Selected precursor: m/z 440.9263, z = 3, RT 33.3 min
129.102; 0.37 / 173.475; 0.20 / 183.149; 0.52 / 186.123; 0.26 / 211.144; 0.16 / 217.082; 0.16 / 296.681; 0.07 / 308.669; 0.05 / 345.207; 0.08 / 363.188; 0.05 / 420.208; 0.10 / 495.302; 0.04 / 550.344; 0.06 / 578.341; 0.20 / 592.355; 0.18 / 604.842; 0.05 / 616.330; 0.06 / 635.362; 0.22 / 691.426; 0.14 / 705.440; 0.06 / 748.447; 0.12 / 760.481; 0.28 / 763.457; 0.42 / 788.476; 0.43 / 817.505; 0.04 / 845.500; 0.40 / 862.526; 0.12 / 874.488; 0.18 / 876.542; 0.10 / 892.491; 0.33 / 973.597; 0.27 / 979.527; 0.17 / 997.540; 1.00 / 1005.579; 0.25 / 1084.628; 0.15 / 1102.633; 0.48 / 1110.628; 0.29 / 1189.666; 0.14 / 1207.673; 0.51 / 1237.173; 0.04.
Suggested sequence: LPLPRGAPVGKES
Confidence in the match: 0.99
Elemental formula: C59H101N17O17; Calculated mass: 1319.7561 Da; Precursor mass error: +0.7 ppm; Matched intensity: 42%; Bond coverage: 6 of 12; From protein: Choline/ethanolamine transporter FLVCR1 (FLVCR1, Q9Y5Y0); Position in protein: 23-35; Organism: Homo sapiens; Observed mass: 1319.757 Da
Matched peaks:
y10 997.540
a2 183.149
y12 1207.673
y11 1110.628
int PRGAPV 578.341
int PLPRGA 592.355
y10-18 979.527
y2-18 217.082
b2 211.144
y12-18 1189.666
y4 420.208
b7 705.440
y6 616.330
y3 363.188
y6^2 308.669

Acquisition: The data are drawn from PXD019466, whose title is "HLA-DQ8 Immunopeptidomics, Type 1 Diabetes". The biological material was derived from Homo sapiens. Cells lysed, HLA-DQ purified with anti-DQ antibody (SPV-L3), peptides eluted with acetic acid, RP-HPLC fractionated, concatenated fractions analysed by nanoLC on Orbitrap Fusion, data-dependent acquisition. Sample conditions: material: B lymphoblastoid cells (EBV-transformed), HLA-DQ8 immunopurified peptides; extract: anti-HLA-DQ immunoaffinity, acid elution. Which protease was used? None; the peptides were measured undigested. Measured on Orbitrap Fusion.